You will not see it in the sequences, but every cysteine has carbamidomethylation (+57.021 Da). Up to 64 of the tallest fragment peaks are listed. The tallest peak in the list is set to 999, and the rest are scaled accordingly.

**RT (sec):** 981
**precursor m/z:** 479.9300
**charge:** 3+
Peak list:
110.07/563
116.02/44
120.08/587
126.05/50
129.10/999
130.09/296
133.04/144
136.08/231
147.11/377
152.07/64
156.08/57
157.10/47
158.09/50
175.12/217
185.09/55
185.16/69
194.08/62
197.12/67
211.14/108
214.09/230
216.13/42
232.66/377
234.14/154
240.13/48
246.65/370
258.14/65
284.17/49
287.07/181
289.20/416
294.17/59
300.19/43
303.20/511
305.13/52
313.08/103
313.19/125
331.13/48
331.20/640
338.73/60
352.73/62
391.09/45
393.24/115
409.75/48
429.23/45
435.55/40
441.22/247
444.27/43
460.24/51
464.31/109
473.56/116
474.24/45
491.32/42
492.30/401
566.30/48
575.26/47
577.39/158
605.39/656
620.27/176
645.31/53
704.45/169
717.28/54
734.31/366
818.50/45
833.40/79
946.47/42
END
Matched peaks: 147.11 (y1 +K), 234.14 (y2 +S), 331.20 (y3 +P), 460.24 (y4 +E), 620.27 (y5 +C), 734.31 (y6 +N), 946.47 (y8 +LV), 294.17 (b2 +HR), 393.24 (b3 +V), 197.12 (b3^2), 492.30 (b4 +V), 246.65 (b4^2), 605.39 (b5 +L), 303.20 (b5^2), 704.45 (b6 +V), 352.73 (b6^2), 818.50 (b7 +N), 409.75 (b7^2), 129.10 (y1-18), 130.09 (y1-17), 216.13 (y2-18), 313.19 (y3-18), 157.10 (y3-18^2), 717.28 (y6-17), 464.31 (a4), 577.39 (a5), 185.09 (internal-PS), 110.07 (imm. H), 133.04 (imm. C(cam))
Top candidate: HRVVLVNCEPSK
Probability correct: 0.90
Mods: only the fixed ones; Molecular formula: C61H104N20O18S; Error: +8.6 ppm; Explained intensity: 63%; Residues the ladder does not order: H1-R2

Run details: Sample organism: Homo sapiens. Recorded for this sample: material: urine; clinical group: healthy; extract: protein fraction (ultrafiltration retentate, digested); fraction: fraction 7-9; method: LC-MS/MS, Q Exactive. Fragmentation method: HCD.